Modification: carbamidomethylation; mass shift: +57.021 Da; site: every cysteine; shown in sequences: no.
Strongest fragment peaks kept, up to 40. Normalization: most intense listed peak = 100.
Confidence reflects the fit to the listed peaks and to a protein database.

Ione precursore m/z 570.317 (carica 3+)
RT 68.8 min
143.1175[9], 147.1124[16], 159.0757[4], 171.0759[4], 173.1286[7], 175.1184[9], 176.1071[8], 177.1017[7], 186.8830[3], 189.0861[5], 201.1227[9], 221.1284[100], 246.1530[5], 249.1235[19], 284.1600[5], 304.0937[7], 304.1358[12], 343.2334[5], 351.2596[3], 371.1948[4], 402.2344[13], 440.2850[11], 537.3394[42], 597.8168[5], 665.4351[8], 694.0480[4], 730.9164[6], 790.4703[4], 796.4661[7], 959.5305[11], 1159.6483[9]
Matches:
  TFTSLSLYMKPPPVK 0.99
Chemical formula: C81H129N17O21S
Calculated mass: 1707.9270 Da
Backbone bonds with an ion: 9 of 14
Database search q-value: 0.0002
Taxon: Bos taurus
Residues the ladder does not order: T1-F2, T3-L5, S6-L7, P13-V14
Peak labels:
143.1175[9] ?, 147.1124[16] y1, 159.0757[4] ?, 171.0759[4] internal TS-H2O, 173.1286[7] internal SL-CO, 175.1184[9] ?, 176.1071[8] ?, 177.1017[7] ?, 186.8830[3] ?, 189.0861[5] internal TS, 201.1227[9] internal SL, 221.1284[100] a2, 246.1530[5] ?, 249.1235[19] b2, 284.1600[5] ?, 304.0937[7] ?, 304.1358[12] ?, 343.2334[5] y3, 351.2596[3] ?, 371.1948[4] ?, 402.2344[13] ?, 440.2850[11] y4, 537.3394[42] y5, 597.8168[5] ?, 665.4351[8] y6, 694.0480[4] ?, 730.9164[6] y13++, 790.4703[4] ?, 796.4661[7] y7, 959.5305[11] y8, 1159.6483[9] y10

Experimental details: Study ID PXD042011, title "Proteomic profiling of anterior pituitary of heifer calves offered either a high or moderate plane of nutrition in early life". Material from Bos taurus was analysed. Sample conditions: material: anterior pituitary; time: 21 weeks of age. The digesting enzyme was trypsin. Data were collected with HCD fragmentation on Q Exactive HF.